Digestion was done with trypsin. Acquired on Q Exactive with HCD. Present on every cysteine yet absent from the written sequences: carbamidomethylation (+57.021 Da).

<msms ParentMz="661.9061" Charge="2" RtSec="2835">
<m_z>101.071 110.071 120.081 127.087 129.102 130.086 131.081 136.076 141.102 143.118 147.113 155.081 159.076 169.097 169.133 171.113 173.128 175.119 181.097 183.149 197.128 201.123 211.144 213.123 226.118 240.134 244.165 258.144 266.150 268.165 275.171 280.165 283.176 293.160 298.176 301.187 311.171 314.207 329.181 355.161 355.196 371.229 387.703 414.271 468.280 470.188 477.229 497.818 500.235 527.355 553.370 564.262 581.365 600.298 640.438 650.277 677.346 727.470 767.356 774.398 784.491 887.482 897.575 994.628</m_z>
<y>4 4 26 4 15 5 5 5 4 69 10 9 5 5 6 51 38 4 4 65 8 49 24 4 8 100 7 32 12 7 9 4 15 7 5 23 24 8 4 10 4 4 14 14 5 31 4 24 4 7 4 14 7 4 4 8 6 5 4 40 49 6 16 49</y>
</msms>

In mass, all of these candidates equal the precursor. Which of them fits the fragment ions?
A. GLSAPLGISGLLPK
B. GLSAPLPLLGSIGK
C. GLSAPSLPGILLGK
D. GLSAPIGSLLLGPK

Option: D; peptide: GLSAPIGSLLLGPK. For the b and y ions, the match counts are 11 for A, 8 for B, 7 for C and 14 for D.

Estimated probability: 99%
Assigned peaks:
- 127.087: int(GP-CO)
- 129.102: y1-H2O
- 130.086: y1-NH3
- 131.081: int(SA-CO)
- 141.102: int(AP-CO)
- 143.118: a2
- 147.113: y1
- 155.081: int(GP)
- 159.076: int(SA)
- 169.097: int(AP)
- 171.113: b2
- 173.128: int(LS-CO)
- 183.149: int(PI-CO)
- 201.123: int(LS)
- 211.144: int(PI)
- 240.134: b3-H2O
- 244.165: y2
- 258.144: b3
- 268.165: int(PIG)
- 283.176: y3-H2O
- 301.187: y3
- 311.171: b4-H2O
- 314.207: int(SLL)
- 329.181: b4
- 355.196: int(PIGS)
- 371.229: int(IGSL)
- 414.271: y4
- 468.280: int(PIGSL)
- 497.818: y10++
- 527.355: y5
- 581.365: int(PIGSLL)
- 640.438: y6
- 727.470: y7
- 784.491: y8
- 897.575: y9
- 994.628: y10